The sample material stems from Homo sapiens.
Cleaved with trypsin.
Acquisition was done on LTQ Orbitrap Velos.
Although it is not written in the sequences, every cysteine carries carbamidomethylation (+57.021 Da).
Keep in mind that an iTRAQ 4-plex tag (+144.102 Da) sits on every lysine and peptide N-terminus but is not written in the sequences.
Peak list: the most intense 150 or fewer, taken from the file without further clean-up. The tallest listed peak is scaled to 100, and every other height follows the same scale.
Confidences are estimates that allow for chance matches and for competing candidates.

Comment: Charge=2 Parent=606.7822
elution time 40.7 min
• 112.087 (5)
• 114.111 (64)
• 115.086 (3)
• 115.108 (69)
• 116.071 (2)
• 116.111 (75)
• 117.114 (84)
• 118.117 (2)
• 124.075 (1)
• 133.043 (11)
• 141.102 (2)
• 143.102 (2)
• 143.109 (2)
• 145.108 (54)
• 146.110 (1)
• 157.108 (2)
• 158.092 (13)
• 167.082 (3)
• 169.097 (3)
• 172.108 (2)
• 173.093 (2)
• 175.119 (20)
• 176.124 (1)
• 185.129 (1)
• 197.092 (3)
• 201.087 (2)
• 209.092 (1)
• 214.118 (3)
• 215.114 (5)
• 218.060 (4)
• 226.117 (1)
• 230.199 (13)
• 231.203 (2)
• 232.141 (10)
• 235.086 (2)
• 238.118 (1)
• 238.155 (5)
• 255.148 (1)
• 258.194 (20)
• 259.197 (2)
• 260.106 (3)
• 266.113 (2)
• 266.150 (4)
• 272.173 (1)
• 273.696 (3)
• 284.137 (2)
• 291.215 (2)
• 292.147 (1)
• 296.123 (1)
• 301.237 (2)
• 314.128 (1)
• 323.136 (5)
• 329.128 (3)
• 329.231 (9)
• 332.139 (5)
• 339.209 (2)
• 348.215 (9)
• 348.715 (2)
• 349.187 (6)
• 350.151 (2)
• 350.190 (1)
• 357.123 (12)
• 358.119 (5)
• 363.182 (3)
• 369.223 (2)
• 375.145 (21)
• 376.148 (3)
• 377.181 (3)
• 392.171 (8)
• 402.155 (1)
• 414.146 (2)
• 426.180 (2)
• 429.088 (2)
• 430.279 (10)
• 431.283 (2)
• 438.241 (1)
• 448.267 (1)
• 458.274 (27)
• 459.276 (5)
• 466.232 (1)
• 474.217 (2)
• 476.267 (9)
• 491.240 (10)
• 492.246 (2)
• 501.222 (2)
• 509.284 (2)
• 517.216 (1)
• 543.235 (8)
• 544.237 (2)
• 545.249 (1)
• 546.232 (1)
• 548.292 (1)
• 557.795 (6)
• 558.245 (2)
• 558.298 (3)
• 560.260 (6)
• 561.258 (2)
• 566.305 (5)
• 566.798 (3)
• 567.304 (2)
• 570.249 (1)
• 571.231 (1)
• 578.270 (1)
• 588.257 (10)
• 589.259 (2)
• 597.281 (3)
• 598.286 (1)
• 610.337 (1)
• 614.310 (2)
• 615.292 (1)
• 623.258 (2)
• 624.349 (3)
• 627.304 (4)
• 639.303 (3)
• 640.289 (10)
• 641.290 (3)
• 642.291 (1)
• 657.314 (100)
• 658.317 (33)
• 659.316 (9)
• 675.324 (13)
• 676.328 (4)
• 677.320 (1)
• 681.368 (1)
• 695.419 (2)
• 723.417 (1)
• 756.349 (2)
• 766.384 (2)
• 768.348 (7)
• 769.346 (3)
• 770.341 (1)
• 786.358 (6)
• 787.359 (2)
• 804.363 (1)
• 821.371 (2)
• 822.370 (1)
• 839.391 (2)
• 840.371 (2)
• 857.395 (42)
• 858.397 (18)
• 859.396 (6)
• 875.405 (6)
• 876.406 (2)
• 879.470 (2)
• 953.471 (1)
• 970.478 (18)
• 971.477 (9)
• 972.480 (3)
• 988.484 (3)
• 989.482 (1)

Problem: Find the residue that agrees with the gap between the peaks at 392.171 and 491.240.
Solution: Peak-to-peak difference 99.069; matches valine (V), residue mass 99.068.

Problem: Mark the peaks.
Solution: R-NH3 immonium at 112.09 | tag reporter at 114.11 | tag reporter at 115.11 | tag reporter at 116.11 | tag reporter at 117.11 | tag reporter 13C at 118.12 | C(cam) immonium at 133.04 | tag ion at 145.11 | tag ion 13C at 146.11 | y(1)-H2O at 157.11 | y(1)-NH3 at 158.09 | internal-AE-CO at 173.09 | y(1) at 175.12 | y(1) 13C at 176.12 | internal-AE at 201.09 | y(2)-NH3 at 215.11 | internal-CG at 218.06 | a(1) at 230.20 | a(1) 13C at 231.20 | y(2) at 232.14 | b(1) at 258.19 | b(1) 13C at 259.20 | internal-VC at 260.11 | a(2) at 301.24 | b(2) at 329.23 | y(3)-NH3 at 375.15 | y(3)-NH3 13C at 376.15 | y(3) at 392.17 | a(3) at 430.28 | a(3) 13C at 431.28 | b(3) at 458.27 | b(3) 13C at 459.28 | y(4)-NH3 at 474.22 | y(4) at 491.24 | y(4) 13C at 492.25 | parent-H3PO4(2+) at 557.80 | parent-H3PO4(2+) 13C at 558.30 | y(5)-H3PO4 at 560.26 | y(5)-H3PO4 13C at 561.26 | b(5)-H3PO4 at 624.35 | y(6)-H3PO4 at 657.31 | y(6)-H3PO4 13C at 658.32 | y(6)-H3PO4 13C2 at 659.32 | b(6)-H3PO4 at 723.42 | y(7)-H3PO4 at 786.36 | y(7)-H3PO4 13C at 787.36 | y(8)-H3PO4 at 857.40 | y(8)-H3PO4 13C at 858.40 | y(8)-H3PO4 13C2 at 859.40

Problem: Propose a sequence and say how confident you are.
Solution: IAEPS[Phospho]VCGR, probability 99%

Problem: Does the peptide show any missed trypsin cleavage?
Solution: Zero.